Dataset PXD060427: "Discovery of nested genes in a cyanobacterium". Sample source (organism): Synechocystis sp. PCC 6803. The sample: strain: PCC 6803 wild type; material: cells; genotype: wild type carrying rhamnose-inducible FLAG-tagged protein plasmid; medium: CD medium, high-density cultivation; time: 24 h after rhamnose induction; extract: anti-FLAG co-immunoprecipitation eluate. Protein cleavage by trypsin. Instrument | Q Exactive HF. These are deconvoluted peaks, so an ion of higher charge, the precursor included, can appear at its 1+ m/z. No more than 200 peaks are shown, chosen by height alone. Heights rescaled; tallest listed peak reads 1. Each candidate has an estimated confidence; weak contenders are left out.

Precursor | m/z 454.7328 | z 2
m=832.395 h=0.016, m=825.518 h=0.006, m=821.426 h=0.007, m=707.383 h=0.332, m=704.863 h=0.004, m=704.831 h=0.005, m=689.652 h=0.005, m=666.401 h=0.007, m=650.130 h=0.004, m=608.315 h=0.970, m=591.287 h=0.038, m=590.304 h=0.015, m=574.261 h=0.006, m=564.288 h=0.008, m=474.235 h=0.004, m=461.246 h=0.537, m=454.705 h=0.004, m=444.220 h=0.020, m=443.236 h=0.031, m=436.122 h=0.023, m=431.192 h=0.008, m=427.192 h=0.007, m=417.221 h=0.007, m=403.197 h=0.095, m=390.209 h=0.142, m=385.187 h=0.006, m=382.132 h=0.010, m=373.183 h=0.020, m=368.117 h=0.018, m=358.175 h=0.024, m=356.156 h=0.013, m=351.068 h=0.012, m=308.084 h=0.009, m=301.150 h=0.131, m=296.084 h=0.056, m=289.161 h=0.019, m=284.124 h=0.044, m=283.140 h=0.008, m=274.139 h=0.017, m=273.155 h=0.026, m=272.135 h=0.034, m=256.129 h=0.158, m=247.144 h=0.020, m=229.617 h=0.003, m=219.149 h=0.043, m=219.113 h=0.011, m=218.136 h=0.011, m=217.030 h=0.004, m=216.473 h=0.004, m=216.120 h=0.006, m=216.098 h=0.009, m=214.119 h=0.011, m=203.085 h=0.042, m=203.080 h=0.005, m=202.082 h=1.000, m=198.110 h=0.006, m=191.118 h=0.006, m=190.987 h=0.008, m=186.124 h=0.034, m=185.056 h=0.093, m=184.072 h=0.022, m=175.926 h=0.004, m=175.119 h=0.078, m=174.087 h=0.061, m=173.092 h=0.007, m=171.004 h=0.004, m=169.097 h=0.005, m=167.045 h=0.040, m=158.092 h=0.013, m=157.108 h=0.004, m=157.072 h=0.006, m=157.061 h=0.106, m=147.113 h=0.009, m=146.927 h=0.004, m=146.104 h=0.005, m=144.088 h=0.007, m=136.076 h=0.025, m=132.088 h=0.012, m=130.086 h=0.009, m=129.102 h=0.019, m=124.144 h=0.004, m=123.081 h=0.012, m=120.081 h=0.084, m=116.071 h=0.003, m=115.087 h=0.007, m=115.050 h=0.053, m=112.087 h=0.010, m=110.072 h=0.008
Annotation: 175.119 = y1 +R | 289.161 = y2 +N | 390.209 = y3 +T | 461.246 = y4 +A | 608.315 = y5 +F | 707.383 = y6 +V | 821.426 = y7 +N | 202.082 = b2 +SN | 301.150 = b3 +V | 157.108 = y1-H2O | 158.092 = y1-NH3 | 272.135 = y2-NH3 | 373.183 = y3-NH3 | 443.236 = y4-H2O | 444.220 = y4-NH3 | 590.304 = y5-H2O | 591.287 = y5-NH3 | 184.072 = b2-H2O | 185.056 = b2-NH3 | 283.140 = b3-H2O | 284.124 = b3-NH3 | 431.192 = b4-NH3 | 174.087 = a2 | 273.155 = a3 | 173.092 = internal-AT | 186.124 = internal-NV-CO | 191.118 = internal-FA-CO | 214.119 = internal-NV | 216.098 = internal-TN | 219.113 = internal-FA | 219.149 = internal-VF-CO | 247.144 = internal-VF | 112.087 = Imm-R-NH3 | 120.081 = Imm-F | 203.085 = b2 isotope
Suggested sequence: SNVFATNR
Confidence: confident
Lower-ranked matches: n/a
Theoretical neutral mass: 907.4512 Da | Explained intensity: 81% | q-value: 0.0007 | Stretches of unproven order: none